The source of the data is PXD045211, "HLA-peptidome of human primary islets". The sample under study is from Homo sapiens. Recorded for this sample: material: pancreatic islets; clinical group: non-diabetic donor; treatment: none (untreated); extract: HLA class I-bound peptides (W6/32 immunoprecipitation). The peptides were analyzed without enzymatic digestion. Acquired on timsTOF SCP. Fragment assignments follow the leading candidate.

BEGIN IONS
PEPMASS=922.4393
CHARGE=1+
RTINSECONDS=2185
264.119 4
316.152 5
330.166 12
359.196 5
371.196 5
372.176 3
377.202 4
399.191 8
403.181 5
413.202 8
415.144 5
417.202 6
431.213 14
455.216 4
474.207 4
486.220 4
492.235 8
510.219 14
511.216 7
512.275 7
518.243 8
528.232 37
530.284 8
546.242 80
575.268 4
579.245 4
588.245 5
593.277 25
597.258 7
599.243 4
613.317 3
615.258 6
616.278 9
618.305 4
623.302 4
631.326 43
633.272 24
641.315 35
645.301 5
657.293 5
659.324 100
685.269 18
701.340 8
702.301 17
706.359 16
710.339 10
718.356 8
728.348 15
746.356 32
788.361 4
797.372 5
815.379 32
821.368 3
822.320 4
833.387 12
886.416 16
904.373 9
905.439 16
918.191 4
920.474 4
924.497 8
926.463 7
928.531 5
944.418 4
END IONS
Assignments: 264.119 (y3), 377.202 (y4), 593.277 (y6), 706.359 (y7), 330.166 (b3), 431.213 (b4), 546.242 (b5), 659.324 (b6), 746.356 (b7), 833.387 (b8), 359.196 (y4-H2O), 575.268 (y6-H2O), 413.202 (b4-H2O), 528.232 (b5-H2O), 641.315 (b6-H2O), 728.348 (b7-H2O), 815.379 (b8-H2O), 518.243 (a5), 631.326 (a6), 718.356 (a7), 316.152 (int DLS), 403.181 (int DLSS), 417.202 (int TDLS)
Best hit: SEITDLSSA, 99%
Monoisotopic mass: 921.4291 Da
Share of listed intensity explained: 63%
Backbone bonds with an ion: 7 of 8
Organism: Homo sapiens
Measured neutral mass: 921.432 Da